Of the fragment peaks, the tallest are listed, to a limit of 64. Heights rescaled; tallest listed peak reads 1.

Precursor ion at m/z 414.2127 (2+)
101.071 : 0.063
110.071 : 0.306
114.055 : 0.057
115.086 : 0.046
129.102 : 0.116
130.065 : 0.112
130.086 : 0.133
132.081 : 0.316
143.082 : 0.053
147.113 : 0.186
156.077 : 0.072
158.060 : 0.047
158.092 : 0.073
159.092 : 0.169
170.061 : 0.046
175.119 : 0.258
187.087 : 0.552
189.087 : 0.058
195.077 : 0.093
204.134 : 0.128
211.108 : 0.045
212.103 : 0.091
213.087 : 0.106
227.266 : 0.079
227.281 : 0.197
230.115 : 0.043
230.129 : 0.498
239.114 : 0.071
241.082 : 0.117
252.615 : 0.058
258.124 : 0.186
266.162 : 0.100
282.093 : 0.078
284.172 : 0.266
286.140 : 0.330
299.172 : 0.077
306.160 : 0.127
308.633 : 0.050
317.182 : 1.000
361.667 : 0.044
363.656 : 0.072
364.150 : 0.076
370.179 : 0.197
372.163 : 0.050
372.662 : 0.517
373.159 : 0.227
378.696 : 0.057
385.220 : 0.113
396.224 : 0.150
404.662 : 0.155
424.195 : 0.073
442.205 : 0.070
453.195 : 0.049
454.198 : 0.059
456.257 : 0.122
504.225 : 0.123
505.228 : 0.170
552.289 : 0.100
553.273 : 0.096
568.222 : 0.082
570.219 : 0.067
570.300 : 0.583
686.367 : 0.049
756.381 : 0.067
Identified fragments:
147.11 y1
284.17 y2
385.22 y3
456.26 y4
570.30 y5
756.38 y6
378.70 y6++
258.12 b2
129.10 y1-H2O
130.09 y1-NH3
266.16 y2-H2O
552.29 y5-H2O
553.27 y5-NH3
370.18 y6-NH3++
230.13 a2
424.20 int NATH
110.07 Imm-H
159.09 Imm-W
Peptide: AWNATHK (confidence 0.99)
Modifications: none; Elemental formula: C37H54N12O10; Calculated mass: 826.4086 Da; Error: +2.7 ppm; Share of listed intensity explained: 34%; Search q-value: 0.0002; Measured neutral mass: 826.411 Da; Peptide ends: one end was not made by the enzyme; Order not fixed by the main ion series: none

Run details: Peptides were generated by digestion with trypsin. The experiment used HCD for fragmentation.